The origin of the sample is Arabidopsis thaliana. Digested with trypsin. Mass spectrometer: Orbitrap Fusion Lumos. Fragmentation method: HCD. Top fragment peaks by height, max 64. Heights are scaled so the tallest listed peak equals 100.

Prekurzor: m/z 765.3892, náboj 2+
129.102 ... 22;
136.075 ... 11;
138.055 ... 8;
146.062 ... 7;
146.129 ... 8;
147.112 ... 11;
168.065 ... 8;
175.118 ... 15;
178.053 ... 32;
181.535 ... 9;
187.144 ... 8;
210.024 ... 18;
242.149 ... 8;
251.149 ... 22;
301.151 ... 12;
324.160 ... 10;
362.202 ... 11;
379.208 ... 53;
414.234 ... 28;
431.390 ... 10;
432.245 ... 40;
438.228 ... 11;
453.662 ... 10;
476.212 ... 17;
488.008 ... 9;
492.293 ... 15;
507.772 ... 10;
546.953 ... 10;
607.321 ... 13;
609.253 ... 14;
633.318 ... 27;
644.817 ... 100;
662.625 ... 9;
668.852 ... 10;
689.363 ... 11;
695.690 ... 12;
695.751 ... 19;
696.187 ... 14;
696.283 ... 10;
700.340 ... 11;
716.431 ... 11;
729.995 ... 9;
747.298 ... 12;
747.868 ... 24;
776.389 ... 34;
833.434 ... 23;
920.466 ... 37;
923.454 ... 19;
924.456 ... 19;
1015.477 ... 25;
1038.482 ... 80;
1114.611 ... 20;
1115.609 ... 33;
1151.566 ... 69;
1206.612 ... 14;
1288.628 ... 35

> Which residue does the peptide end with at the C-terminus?
The residue is arginine (R).

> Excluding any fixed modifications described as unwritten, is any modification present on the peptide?
No, none to report.

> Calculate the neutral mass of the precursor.
1528.764 Da, i.e. (m/z − 1.00728) × 2.

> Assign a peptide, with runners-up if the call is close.
LQHLDFSGSQIER
Confidence: very strong

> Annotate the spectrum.
  644.817 y11 2+
  1038.482 y9
  1151.566 y10
  379.208 b3
  1288.628 y11
  776.389 y7
  251.149 int. HL
  924.456 y8 isotope
  923.454 y8
  492.293 b4
  175.118 y1
  607.321 b5
  700.340 y12-NH3 2+
  689.363 y6
  242.149 b2

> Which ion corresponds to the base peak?
For m/z 644.817, the assignment is y11 2+: the last 11 residues (HLDFSGSQIER), charge 2+.

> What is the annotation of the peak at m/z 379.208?
m/z 379.208 = b3; the first 3 residues (LQH), charge 1+.

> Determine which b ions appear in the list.
b2, b3, b4 and b5.

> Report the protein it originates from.
Probable disease resistance protein At5g45510 (At5g45510, Q8VZC7), residues 786 to 798 (other genes whose proteins hold it: 4).